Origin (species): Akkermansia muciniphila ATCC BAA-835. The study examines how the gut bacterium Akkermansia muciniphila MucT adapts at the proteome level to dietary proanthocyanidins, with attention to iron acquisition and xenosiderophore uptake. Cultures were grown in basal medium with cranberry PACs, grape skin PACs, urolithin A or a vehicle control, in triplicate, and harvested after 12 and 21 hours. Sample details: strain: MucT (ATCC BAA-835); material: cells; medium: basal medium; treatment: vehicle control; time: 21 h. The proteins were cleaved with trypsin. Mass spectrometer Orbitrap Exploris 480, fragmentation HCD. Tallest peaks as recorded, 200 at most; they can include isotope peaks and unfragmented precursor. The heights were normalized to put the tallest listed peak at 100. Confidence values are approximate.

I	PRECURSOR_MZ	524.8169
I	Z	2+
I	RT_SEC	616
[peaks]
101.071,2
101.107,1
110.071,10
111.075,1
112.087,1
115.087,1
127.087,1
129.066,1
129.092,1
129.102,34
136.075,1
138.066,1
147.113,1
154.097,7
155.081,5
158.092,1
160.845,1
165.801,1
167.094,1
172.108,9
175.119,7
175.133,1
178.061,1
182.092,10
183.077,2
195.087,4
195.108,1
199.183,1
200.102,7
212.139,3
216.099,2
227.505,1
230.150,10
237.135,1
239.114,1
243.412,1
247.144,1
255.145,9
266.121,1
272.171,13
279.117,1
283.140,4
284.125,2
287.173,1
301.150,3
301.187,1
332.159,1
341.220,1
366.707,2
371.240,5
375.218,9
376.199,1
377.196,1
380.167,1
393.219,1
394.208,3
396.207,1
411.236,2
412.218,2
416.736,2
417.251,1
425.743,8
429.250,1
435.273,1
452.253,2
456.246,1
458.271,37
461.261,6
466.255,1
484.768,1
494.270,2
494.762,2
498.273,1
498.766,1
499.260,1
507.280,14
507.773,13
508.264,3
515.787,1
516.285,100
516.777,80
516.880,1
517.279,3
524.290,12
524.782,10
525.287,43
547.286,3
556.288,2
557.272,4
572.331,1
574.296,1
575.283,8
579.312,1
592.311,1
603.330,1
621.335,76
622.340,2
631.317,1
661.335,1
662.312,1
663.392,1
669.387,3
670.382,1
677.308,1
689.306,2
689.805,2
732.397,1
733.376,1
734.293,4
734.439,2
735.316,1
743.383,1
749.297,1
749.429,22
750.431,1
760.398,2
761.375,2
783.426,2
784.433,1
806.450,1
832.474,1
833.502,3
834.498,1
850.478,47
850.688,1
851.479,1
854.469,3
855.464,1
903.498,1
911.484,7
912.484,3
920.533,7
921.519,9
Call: KSVANFKVR, probability 90%
Mods: none
Chemical formula: C47H81N15O12
Error: +0.3 ppm
Taxon: Akkermansia muciniphila
Measured neutral mass: 1047.619 Da
Residues the ladder does not order: N5-V8
Interpreted peaks:
- 175.12: y1
- 663.39: y5
- 734.44: y6
- 833.50: y7
- 417.25: y7++
- 920.53: y8
- 158.09: y1-NH3
- 903.50: y8-NH3
- 452.25: y8-NH3++
- 429.25: b8-NH3++
- 101.11: a1
- 112.09: R-NH3 immonium
- 834.50: y7 13C
Likely co-fragmented peptide: HGANPHFLR [z=2] - b2 195.09, b4 380.17, y3 435.27, y4 572.33, y5 669.39, y6 783.43, y7 854.47, y8 911.48